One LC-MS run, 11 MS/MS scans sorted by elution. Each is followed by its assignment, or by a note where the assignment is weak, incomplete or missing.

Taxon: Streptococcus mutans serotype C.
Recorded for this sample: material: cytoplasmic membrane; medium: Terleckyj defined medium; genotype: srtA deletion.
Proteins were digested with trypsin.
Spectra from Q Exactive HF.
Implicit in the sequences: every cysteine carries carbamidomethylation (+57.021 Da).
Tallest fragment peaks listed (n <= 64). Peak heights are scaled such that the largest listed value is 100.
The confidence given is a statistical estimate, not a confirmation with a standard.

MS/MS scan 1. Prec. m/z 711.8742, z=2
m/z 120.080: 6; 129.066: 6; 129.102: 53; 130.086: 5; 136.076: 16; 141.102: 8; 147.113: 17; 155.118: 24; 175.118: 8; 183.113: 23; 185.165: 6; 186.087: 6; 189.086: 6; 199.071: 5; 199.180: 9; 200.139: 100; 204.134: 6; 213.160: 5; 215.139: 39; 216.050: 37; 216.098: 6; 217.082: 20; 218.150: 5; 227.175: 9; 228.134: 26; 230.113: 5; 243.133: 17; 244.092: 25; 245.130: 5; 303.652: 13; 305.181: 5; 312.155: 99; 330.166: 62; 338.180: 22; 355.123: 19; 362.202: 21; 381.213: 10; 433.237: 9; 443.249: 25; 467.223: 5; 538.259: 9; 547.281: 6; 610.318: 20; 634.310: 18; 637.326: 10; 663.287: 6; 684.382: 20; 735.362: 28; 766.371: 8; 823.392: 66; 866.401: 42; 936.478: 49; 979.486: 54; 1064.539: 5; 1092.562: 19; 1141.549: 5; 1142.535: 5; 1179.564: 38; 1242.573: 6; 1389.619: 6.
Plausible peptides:
1) DTIIIMTSNAGTGK isolated at M+1 (99%)
Share of listed intensity explained: 42%; Cleavages seen: 12 of 13
Peak labels: 312.155: b3-H2O; 330.166: b3; 979.486: y10; 129.102: y1-H2O; 866.401: y9; 735.362: y8; 443.249: b4; 362.202: y4; 217.082: b2; 1092.562: y11; 634.310: y7; 147.113: y1; 433.237: y5; 189.086: a2; 547.281: y6; 204.134: y2; 216.098: internal GTG; 305.181: y3; 130.086: y1-NH3; 199.071: b2-H2O; 230.113: internal AGT

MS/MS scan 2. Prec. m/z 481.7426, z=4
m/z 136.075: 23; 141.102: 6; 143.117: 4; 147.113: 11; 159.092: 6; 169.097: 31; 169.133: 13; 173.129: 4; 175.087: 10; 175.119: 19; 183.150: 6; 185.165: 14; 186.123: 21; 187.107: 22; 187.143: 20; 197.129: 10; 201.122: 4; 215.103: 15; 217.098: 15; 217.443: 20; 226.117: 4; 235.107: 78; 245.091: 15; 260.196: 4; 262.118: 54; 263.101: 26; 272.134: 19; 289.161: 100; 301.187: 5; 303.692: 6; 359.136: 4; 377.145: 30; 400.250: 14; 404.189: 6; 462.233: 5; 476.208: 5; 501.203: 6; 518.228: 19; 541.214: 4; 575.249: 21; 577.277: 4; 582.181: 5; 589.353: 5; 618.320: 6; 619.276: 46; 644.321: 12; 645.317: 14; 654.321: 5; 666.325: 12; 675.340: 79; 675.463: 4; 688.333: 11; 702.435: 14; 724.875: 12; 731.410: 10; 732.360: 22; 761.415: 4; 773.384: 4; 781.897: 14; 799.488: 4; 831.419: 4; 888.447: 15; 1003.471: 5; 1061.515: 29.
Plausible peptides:
1) VDFNVPVKDGVITNDNR plus a sodium ion in place of a proton (+21.982 Da), site not determined (90%)
Peak labels: 289.161: y2; 675.340: y12^2; 235.107: internal DF-CO; 262.118: internal FN; 619.276: y5; 377.145: internal DFN; 263.101: internal DF; 732.360: y6; 187.107: a2; 272.134: y2-NH3; 518.228: y4; 175.119: y1; 888.447: y8; 215.103: b2; 781.897: y14^2; 169.133: internal VP-CO; 724.875: y13^2; 666.325: y12-H2O^2; 197.129: internal VP; 404.189: y3; 618.320: internal PVKD[Cation:Na]GV; 501.203: y4-NH3; 476.208: b4; 654.321: b6-H2O; 462.233: internal PVKD[Cation:Na]; 577.277: y10^2; 773.384: y14-NH3^2; 831.419: y7

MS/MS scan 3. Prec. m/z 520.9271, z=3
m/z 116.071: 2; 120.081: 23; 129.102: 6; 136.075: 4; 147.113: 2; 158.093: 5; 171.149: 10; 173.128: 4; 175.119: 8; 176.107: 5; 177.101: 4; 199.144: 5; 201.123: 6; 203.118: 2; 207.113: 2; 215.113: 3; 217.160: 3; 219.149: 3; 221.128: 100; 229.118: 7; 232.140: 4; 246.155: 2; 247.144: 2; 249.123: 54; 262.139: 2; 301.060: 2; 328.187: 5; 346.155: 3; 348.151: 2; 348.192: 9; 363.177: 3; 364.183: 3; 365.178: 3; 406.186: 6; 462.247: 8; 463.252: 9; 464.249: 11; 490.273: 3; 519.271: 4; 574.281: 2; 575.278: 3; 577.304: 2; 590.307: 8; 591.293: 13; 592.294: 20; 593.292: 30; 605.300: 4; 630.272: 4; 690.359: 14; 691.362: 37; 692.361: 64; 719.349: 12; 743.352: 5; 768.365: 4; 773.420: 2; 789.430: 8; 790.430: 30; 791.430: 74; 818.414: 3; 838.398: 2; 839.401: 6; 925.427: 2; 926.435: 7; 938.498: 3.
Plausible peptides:
1) GKDDAE[Methyl]LVEALCAR (20%)
2) GKD[Methyl]DAELVEALCAR (10%)
3) GKDD[Methyl]AELVEALCAR (10%)
Peak labels (top candidate): 719.349: y6; 590.307: y5; 175.119: y1; 406.186: y3; 158.093: y1-NH3; 743.352: b7; 519.271: y4; 630.272: b6; 363.177: b7-H2O^2; 818.414: y7; 246.155: y2

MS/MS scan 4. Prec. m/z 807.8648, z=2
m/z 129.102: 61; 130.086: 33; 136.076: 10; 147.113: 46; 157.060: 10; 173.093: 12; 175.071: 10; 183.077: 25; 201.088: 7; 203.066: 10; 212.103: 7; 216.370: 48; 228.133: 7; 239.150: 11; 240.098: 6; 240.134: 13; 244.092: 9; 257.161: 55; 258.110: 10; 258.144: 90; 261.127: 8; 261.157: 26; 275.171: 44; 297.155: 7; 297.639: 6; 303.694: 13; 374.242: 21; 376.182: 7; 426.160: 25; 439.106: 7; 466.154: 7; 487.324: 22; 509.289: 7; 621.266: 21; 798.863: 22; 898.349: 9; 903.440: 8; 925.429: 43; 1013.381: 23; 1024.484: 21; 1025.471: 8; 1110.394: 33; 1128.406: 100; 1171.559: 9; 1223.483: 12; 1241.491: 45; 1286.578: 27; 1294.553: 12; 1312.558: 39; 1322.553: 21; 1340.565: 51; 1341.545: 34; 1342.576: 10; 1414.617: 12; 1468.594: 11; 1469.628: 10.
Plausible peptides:
1) EAGADFVGEDDLVQK plus a sodium ion in place of a proton (+21.982 Da), site not determined (90%)
Peak labels: 1128.406: b11; 258.144: y2-NH3; 129.102: y1-H2O; 257.161: y2-H2O; 1340.565: b13; 147.113: y1; 1241.491: b12; 275.171: y2; 925.429: y8; 1312.558: a13; 130.086: y1-NH3; 1110.394: b11-H2O; 1286.578: y11; 426.160: b5-H2O; 183.077: b2-H2O; 1013.381: b10; 798.863: prec-H2O^2; 487.324: y4; 1322.553: b13-H2O; 1024.484: y9; 374.242: y3; 173.093: a2; 1223.483: b12-H2O; 1468.594: b14; 258.110: b3; 244.092: internal GAD; 1171.559: y10; 898.349: b9; 228.133: internal VQ; 201.088: b2; 439.106: internal GE[Cation:Na]DD; 240.098: b3-H2O

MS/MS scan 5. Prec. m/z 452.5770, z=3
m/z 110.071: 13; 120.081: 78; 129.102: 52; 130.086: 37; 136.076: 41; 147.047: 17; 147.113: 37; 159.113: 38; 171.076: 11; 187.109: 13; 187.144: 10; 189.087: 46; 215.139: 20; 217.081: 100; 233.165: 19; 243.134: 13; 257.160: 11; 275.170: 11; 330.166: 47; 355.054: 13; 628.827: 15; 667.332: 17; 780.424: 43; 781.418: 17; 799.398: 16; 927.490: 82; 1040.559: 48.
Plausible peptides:
1) VSELFLELQQK, carrying a sodium ion in place of a proton (+21.982 Da) at an undetermined site (90%)
Peak labels: 217.081: internal SE; 927.490: y7; 120.081: immonium F; 129.102: y1-H2O; 1040.559: y8; 330.166: internal SEL; 189.087: internal SE-CO; 780.424: y6; 159.113: a2; 130.086: y1-NH3; 147.113: y1; 215.139: internal EL-CO; 667.332: y5; 628.827: y10^2; 187.109: b2; 243.134: internal EL; 257.160: y2-H2O; 275.170: y2

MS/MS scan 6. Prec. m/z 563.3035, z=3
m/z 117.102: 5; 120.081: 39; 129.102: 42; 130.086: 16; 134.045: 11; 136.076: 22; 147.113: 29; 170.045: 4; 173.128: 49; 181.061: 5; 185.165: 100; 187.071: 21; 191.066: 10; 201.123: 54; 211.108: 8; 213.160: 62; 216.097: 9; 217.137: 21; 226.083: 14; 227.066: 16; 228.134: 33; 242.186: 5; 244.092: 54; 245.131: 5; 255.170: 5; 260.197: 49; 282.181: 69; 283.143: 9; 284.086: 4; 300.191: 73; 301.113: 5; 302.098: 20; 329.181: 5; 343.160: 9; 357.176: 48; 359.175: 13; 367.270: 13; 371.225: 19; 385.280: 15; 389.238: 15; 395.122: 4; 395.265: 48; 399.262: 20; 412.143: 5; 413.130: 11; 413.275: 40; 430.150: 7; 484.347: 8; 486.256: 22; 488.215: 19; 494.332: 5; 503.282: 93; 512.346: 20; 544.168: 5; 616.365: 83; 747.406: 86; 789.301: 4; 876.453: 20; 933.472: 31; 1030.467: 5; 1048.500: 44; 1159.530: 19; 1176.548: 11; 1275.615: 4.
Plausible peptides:
1) IVSLVQN[Deamidated]GEMINELK (99%)
Error: +1.4 ppm; Share of listed intensity explained: 87%; Cleavages seen: 13 of 14
Peak labels: 185.165: a2; 503.282: y4; 747.406: y6; 616.365: y5; 300.191: b3; 282.181: b3-H2O; 213.160: b2; 244.092: internal QN[Deamidated]; 201.123: internal SL; 260.197: y2; 173.128: internal SL-CO; 395.265: b4-H2O; 357.176: internal INE; 1048.500: y9; 129.102: y1-H2O; 413.275: b4; 228.134: internal VQ; 933.472: y8; 147.113: y1; 486.256: y4-NH3; 187.071: internal GE; 217.137: internal MI-CO; 399.262: internal VSLV; 512.346: b5; 302.098: internal N[Deamidated]GE; 876.453: y7; 488.215: internal EMIN; 1159.530: y10-NH3; 371.225: y3-H2O; 130.086: y1-NH3; 385.280: a4; 389.238: y3; 359.175: internal MIN; 1176.548: y10; 216.097: internal QN[Deamidated]-CO; 343.160: internal VQN[Deamidated]; 484.347: a5; 245.131: internal MI; 494.332: b5-H2O; 301.113: internal QN[Deamidated]G; 242.186: y2-H2O; 284.086: internal N[Deamidated]GE-H2O; 1275.615: y11

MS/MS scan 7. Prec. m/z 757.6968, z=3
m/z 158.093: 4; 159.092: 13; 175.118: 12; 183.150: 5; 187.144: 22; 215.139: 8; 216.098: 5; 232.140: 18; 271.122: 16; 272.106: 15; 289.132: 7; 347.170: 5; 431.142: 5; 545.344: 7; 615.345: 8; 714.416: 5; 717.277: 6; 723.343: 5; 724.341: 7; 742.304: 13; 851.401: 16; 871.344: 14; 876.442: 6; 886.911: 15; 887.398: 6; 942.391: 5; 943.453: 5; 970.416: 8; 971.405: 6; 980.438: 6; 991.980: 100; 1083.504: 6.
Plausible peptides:
1) CKPIYEELPGWSEDITGVR + a sodium ion in place of a proton (+21.982 Da) (site open) (40%)
Peak labels: 991.980: y17^2; 187.144: internal IT-CO; 271.122: b2-H2O; 272.106: b2-NH3; 886.911: y15^2; 159.092: immonium W; 175.118: y1; 215.139: internal IT; 289.132: b2; 545.344: y5; 876.442: y8; 943.453: y16^2; 942.391: b7; 158.093: y1-NH3

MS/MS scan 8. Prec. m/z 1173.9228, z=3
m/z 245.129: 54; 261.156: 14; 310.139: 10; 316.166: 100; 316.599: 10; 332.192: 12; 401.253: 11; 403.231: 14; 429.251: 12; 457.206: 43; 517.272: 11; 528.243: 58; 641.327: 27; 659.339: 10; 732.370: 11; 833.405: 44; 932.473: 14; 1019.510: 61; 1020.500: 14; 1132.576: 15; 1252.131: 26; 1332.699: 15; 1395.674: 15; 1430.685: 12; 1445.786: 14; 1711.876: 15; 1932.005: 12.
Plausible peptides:
1) ETPFALAGTEGWTLN[Deamidated]GYHQLSLISVTGSANAANK (70%)
2) ETPFALAGTEGWTLNGYHQ[Deamidated]LSLISVTGSANAANK (15%)
Peak labels (top candidate): 316.166: internal PFA; 1019.510: y11; 528.243: b5-H2O; 245.129: internal PF; 833.405: y9; 457.206: b4-H2O; 641.327: b6-H2O; 1252.131: y24^2; 1132.576: y12; 1332.699: y14; 1395.674: y27^2; 403.231: y4; 932.473: y10; 1445.786: y15; 261.156: y2; 332.192: y3; 429.251: internal PFAL; 732.370: y8; 517.272: y5; 310.139: b3-H2O; 659.339: b6

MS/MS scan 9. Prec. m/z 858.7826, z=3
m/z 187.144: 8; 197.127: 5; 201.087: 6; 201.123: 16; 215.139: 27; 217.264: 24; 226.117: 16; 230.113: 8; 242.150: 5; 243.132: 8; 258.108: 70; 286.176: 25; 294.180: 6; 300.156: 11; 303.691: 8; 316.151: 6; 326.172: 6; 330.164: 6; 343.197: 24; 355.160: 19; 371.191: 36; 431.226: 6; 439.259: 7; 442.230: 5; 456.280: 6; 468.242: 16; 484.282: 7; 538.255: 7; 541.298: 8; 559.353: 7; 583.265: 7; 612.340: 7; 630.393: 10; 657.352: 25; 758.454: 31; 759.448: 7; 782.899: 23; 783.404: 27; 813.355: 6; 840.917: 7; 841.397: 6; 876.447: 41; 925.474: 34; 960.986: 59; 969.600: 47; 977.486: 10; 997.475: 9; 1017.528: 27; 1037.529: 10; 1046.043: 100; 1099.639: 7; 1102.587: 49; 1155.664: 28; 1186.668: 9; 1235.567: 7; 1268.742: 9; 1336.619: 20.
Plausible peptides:
1) AGEIIGIAGIDGNGQSELVQAITGLR with a sodium ion in place of a proton (+21.982 Da) (unlocalised) (40%)
Peak labels: 1046.043: y21^2; 258.108: b3; 960.986: y19^2; 1102.587: y22^2; 371.191: b4; 925.474: y18^2; 758.454: y7; 215.139: internal IT; 1017.528: y20^2; 286.176: internal AIT; 343.197: a4; 300.156: internal GEI; 630.393: y6; 1037.529: y21-NH3^2; 1186.668: y11; 541.298: b6; 243.132: internal EI; 187.144: internal IT-CO; 230.113: a3; 559.353: y5; 484.282: b5; 1099.639: y10; 456.280: a5; 330.164: internal SEL; 197.127: internal IT-H2O; 242.150: internal GIA

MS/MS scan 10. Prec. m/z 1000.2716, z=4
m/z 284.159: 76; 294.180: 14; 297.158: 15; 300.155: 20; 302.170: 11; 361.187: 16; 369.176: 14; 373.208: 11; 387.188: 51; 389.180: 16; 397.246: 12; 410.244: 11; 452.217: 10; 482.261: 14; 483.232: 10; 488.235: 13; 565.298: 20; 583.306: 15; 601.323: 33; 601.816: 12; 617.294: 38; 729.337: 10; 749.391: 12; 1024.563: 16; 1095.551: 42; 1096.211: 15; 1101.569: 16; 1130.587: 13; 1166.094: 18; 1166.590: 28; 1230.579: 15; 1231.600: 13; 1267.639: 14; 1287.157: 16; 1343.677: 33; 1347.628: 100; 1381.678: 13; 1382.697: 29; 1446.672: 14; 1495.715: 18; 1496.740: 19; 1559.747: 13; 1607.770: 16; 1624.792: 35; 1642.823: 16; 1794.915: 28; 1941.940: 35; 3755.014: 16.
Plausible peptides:
1) ITSIADIPAGYIDKENELIFGIQN[Deamidated]DELFKLNFMPK (45%)
Peak labels: 284.159: b3-H2O; 387.188: internal SIAD; 1095.551: y28^3; 617.294: internal PAGYID; 1624.792: y13; 1941.940: y16; 601.323: b6; 1794.915: y15; 300.155: internal IAD; 1496.740: y12; 1642.823: y28^2; 1607.770: y13-NH3; 389.180: internal PAGY; 1024.563: y8; 583.306: b6-H2O; 397.246: b4-H2O; 749.391: y6; 373.208: internal TSIA; 302.170: b3

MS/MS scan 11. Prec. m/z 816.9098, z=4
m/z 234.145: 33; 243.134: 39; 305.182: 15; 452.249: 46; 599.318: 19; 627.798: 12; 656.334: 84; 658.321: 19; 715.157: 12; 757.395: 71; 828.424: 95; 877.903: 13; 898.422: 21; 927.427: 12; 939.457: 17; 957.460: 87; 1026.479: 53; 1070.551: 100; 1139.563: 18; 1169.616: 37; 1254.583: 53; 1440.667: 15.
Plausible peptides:
1) VSAERDPE[Methyl]QIDWAADGVEIVLEATGFFASK (60%)
2) VSAE[Methyl]RDPEQIDWAADGVEIVLEATGFFASK (15%)
3) VSAERD[Methyl]PEQIDWAADGVEIVLEATGFFASK (10%)
Peak labels (top candidate): 1070.551: y10; 828.424: y8; 957.460: y9; 656.334: y6; 757.395: y7; 1254.583: b11; 1026.479: b9; 452.249: y4; 243.134: internal EI; 1169.616: y11; 234.145: y2; 898.422: b8; 599.318: y5; 658.321: b6; 1139.563: b10; 939.457: y9-H2O; 305.182: y3; 1440.667: b12; 877.903: b16^2; 927.427: b17^2; 627.798: b11^2